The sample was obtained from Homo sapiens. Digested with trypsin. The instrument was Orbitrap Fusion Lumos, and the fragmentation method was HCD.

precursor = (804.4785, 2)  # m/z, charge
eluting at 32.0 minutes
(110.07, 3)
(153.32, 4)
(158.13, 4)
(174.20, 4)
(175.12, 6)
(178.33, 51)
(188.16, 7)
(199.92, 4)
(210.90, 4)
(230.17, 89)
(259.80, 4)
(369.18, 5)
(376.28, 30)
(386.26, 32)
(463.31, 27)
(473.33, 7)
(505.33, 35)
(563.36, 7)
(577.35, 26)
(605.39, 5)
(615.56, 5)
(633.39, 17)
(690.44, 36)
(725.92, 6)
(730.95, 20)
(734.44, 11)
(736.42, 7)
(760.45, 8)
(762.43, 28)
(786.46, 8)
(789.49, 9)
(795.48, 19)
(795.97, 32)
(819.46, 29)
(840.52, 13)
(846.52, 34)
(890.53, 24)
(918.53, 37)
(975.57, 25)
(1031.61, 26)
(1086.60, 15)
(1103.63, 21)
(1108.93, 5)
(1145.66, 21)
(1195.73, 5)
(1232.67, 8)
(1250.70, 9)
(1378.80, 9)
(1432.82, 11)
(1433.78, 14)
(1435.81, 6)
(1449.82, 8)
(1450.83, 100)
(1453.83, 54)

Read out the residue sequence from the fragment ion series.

The precursor at m/z 804.4785, charge 2+, has a neutral mass of 1606.942 Da.

y ions in order from the C-terminus, measured from water plus a proton (19.018):
y1 376.28: +357.26 = K(+229.16)
y2 463.31: +87.03 = S
y3 577.35: +114.04 = N
y4 690.44: +113.09 = L/I
y6 846.52: +156.08 = a gap consistent with G + V
y7 975.57: +129.05 = E
y8 1103.63: +128.06 = Q
The whole peptide (MH+) lies 504.32 above the last y ion, matching a gap consistent with F + K(+229.16)

Reading the b ions from the N-terminus, with a proton (1.007) as the start:
b2 505.33: +504.32 = a gap consistent with F + K(+229.16)
b3 633.39: +128.06 = Q
b4 762.43: +129.04 = E
b5 819.46: +57.03 = G
b6 918.53: +99.07 = V
b7 1031.61: +113.08 = L/I
b8 1145.66: +114.05 = N
Whole peptide (MH+, less water) minus the last b ion: 444.28 = a gap consistent with K(+229.16) + S

Result: <gap 504.32>QEGVLNSK(+229.16), incomplete where a mass is shown. L stands for leucine or isoleucine, which have the same mass.

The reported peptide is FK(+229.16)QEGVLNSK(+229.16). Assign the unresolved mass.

Gap 504.32 -> FK(+229.16) (504.326)
Calculated mass 1606.945 Da; observed 1606.942 Da.

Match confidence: firm, 99%
Interpreted peaks: 230.17 [intact tag]; 918.53 [b6]; 690.44 [y4]; 505.33 [b2]; 846.52 [y6]; 795.97 [precursor-NH3(2+)]; 376.28 [y1]; 819.46 [b5]; 762.43 [b4]; 463.31 [y2]; 577.35 [y3]; 1031.61 [b7]; 975.57 [y7]; 890.53 [a6]; 1103.63 [y8]; 1145.66 [b8]; 730.95 [y9(2+)]; 795.48 [precursor-H2O(2+)]; 633.39 [b3]; 1086.60 [y8-NH3]; 734.44 [a4]; 605.39 [a3]